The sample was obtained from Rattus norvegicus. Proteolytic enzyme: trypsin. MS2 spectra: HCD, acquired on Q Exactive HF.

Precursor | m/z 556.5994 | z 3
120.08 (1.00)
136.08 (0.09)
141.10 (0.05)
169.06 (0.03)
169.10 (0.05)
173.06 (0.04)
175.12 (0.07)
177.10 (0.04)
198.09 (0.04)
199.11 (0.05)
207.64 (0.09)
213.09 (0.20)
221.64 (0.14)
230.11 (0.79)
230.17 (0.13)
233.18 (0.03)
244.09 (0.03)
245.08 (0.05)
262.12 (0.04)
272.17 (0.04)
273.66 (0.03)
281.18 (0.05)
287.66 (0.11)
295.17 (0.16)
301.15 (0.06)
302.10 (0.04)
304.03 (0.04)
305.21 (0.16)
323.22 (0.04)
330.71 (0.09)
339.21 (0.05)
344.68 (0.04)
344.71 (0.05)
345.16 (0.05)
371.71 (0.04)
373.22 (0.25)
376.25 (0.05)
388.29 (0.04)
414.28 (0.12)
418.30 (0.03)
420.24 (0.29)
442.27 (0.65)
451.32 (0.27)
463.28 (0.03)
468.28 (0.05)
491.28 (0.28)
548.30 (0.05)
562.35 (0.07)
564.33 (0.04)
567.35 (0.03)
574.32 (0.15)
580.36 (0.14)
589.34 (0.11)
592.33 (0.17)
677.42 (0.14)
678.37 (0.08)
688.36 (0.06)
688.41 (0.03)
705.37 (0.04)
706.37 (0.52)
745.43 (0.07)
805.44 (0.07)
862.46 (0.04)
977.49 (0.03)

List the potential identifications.
- [TMTpro]-DATNVGDEGGFAPN (99%)

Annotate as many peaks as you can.
120.08  immonium F
141.10  AP-CO internal
169.10  AP internal
173.06  GD internal
213.09  y2-NH3
230.11  y2
244.09  EGG internal
245.08  DE internal
262.12  GGF internal
301.15  y3
302.10  GDE internal
305.21  tag ion
420.24  b1
463.28  a2
491.28  b2
564.33  a3
574.32  b3-H2O
592.33  b3
678.37  a4
688.36  b4-H2O
706.37  b4
805.44  b5
862.46  b6
977.49  b7

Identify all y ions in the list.
y2 and y3.

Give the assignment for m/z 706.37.
The peak at m/z 706.37 belongs to b4, i.e. the first 4 residues (DATN), charge 1+.

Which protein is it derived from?
Gamma-enolase (Eno2, P07323), residues 203 to 216; the same sequence is also encoded elsewhere (other genes: 7).

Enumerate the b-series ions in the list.
b1, b2, b3, b4, b5, b6 and b7.